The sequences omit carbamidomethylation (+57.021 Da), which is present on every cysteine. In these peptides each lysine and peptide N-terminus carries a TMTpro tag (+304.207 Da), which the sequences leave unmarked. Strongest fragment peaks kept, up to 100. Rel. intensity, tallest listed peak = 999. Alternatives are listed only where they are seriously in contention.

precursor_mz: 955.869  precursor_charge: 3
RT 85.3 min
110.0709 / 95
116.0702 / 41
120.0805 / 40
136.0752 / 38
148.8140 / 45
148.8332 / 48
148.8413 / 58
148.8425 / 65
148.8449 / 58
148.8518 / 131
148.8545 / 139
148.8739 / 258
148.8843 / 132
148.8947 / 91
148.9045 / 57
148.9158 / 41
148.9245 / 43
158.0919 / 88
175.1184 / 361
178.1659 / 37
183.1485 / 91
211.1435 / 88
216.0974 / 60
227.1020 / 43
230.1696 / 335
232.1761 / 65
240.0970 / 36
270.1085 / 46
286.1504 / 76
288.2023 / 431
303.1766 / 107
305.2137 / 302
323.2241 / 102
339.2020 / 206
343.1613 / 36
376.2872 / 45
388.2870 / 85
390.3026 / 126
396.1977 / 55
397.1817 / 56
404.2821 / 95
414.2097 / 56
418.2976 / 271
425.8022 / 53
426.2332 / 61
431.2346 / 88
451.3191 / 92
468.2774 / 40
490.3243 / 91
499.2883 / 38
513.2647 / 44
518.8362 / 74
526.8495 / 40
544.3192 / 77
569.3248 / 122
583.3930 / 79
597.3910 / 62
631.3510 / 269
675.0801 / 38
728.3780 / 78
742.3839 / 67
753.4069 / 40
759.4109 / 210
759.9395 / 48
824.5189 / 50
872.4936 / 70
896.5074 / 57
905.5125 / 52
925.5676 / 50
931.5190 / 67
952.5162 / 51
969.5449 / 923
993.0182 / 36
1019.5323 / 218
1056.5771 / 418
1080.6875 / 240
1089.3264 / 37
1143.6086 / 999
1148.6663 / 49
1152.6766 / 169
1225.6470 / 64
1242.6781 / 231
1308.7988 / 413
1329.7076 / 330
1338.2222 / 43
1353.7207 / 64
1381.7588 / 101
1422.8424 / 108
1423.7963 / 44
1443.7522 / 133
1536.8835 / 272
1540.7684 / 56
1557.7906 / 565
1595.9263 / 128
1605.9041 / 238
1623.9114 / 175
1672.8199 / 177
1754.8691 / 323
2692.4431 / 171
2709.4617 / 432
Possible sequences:
* LKETIDNNSVSSPLQSLQQR: 0.99
Formula: C110[13C]14H211N31[15N]4O41
Calculated mass: 2864.5853 Da
Explained intensity: 62%
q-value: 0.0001
Source protein: Eukaryotic translation initiation factor 3 subunit E (Eif3e, P60229)
Location: 192-211
Neutral mass: 2864.585 Da
Fragment assignments: y1-17 = 158.0919, y1 = 175.1184, int. PL-28 = 183.1485, int. PL = 211.1435, int. QS = 216.0974, y2-17 = 286.1504, y2 = 303.1766, intact tag = 305.2137, int. PLQ = 339.2020, int. IDN = 343.1613, a1 = 390.3026, y3-17 = 414.2097, b1 = 418.2976, b2(2+) = 425.8022, int. SPLQ = 426.2332, y3 = 431.2346, b3(2+) = 490.3243, y4 = 544.3192, b5(2+) = 597.3910, y5 = 631.3510, y6-17 = 742.3839, y6 = 759.4109, b8-18(2+) = 759.9395, y7 = 872.4936, b11-18(2+) = 896.5074, b11(2+) = 905.5125, y8-17 = 952.5162, y8 = 969.5449, y9 = 1056.5771, b4 = 1080.6875, y10 = 1143.6086, y11-17 = 1225.6470, y11 = 1242.6781, b6 = 1308.7988, y12 = 1329.7076, b7 = 1422.8424, y13 = 1443.7522, b8 = 1536.8835, y14-17 = 1540.7684, y14 = 1557.7906, a9 = 1595.9263, b9-18 = 1605.9041, b9 = 1623.9114, y15 = 1672.8199

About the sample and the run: The sample under study is from Mus musculus. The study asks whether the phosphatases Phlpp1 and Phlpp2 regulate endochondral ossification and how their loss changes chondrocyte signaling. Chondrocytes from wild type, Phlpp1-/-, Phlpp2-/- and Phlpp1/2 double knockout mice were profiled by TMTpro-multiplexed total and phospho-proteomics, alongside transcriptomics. Recorded for this sample: material: chondrocytes; extract: total protein (unenriched); fraction: 12. Proteins were subjected to digestion with trypsin. The spectra were recorded on Orbitrap Fusion Lumos.